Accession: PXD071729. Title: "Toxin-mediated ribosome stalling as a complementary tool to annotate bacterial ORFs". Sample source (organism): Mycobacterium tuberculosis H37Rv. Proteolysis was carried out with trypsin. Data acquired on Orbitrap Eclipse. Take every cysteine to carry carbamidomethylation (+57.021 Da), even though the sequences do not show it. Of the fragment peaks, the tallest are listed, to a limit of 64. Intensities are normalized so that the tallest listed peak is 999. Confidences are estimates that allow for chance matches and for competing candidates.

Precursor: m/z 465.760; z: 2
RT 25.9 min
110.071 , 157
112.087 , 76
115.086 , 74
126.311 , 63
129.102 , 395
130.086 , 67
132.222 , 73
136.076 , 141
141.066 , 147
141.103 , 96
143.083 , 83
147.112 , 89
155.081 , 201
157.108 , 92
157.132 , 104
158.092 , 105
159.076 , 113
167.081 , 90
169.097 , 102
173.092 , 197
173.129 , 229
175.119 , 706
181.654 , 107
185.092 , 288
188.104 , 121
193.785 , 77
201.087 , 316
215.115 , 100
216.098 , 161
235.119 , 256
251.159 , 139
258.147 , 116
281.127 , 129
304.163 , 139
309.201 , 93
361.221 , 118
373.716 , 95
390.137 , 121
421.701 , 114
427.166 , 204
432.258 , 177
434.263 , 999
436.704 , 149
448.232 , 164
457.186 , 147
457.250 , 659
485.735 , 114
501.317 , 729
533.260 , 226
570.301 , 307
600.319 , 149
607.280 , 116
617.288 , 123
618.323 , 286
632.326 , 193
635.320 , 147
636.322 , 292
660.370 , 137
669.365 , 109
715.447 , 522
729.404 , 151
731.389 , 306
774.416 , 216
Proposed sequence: RNGIEVSR
Chance of being right: 98%
Share of listed intensity explained: 20%
Bonds covered: 5 of 7
Source protein: Conserved protein (Rv1513, P71792)
Position in protein: 13-20
Species: Mycobacterium tuberculosis
Order not fixed by the main ion series: G3-E5
Ion assignments: [(112.087, "imm. R-NH3"), (157.108, "y1-H2O"), (158.092, "y1-NH3"), (175.119, "y1"), (361.221, "y3"), (457.250, "precursor-NH3 2+"), (570.301, "b5"), (660.370, "y6"), (669.365, "b6"), (774.416, "y7")]